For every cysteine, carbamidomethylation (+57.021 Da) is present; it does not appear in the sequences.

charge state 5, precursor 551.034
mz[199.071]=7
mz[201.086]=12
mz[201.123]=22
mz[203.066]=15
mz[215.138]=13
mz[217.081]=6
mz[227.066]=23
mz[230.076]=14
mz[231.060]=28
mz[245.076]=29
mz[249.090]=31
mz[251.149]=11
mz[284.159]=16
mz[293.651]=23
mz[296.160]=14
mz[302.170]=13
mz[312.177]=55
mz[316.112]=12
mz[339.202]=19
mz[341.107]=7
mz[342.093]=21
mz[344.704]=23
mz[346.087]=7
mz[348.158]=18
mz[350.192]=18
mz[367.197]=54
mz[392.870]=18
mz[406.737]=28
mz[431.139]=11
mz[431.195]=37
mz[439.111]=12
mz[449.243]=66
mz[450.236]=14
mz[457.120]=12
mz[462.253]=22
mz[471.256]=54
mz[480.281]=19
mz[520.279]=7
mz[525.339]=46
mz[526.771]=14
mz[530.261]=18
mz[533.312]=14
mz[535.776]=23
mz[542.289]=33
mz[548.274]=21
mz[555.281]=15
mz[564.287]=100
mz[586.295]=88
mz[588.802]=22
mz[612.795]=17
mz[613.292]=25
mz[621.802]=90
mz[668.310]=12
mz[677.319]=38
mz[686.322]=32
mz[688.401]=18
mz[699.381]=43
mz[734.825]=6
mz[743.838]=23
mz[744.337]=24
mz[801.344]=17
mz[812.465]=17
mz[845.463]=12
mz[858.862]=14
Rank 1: SLTM[+15.9949]VEDNEDDDEDGEELLHHHR
How sure: 99%
Other possibilities: n/a
Mods: oxidation on M4
Calculated monoisotopic mass: 2750.1362 Da
Intensity explained: 71%
Cleavages seen: 16 of 22
Fragment annotation:
  201.123 b2
  203.066 internal-DD-CO
  215.138 internal-LT
  217.081 internal-ED-CO
  227.066 internal-ED-H2O
  230.076 internal-DN
  231.060 internal-DD
  245.076 internal-ED
  249.090 internal-TM[+15.9949]
  251.149 internal-LH
  284.159 b3-H2O
  293.651 y4++
  302.170 b3
  312.177 y2
  316.112 internal-GEE
  346.087 internal-DDD
  348.158 internal-TM[+15.9949]V
  350.192 y5++
  406.737 y6++
  431.139 internal-EDGE
  431.195 b4-H2O
  462.253 y7-H2O++
  471.256 y7++
  520.279 a5
  526.771 y8-H2O++
  530.261 b5-H2O
  535.776 y8++
  548.274 b5
  555.281 y9-H2O++
  564.287 y9++
  586.295 y4
  612.795 y10-H2O++
  613.292 y10-NH3++
  621.802 y10++
  677.319 b6
  686.322 y11++
  699.381 y5
  734.825 y12-H2O++
  743.838 y12++
  744.337 y12++ iso1
  801.344 y13++
  812.465 y6
  858.862 y14++

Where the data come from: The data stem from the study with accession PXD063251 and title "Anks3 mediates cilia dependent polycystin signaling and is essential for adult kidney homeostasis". The sample was sourced from Mus musculus. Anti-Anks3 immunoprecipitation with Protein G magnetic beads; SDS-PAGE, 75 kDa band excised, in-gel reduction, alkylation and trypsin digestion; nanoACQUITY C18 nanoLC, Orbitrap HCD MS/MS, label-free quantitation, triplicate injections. Recorded for this sample: strain: Pkd1 flox/flox; Pax8rtTA; TetOCre; material: primary kidney cell culture; extract: anti-Anks3 immunoprecipitate, 75 kDa gel band. Digestion was done with trypsin. Instrument: Q Exactive Plus.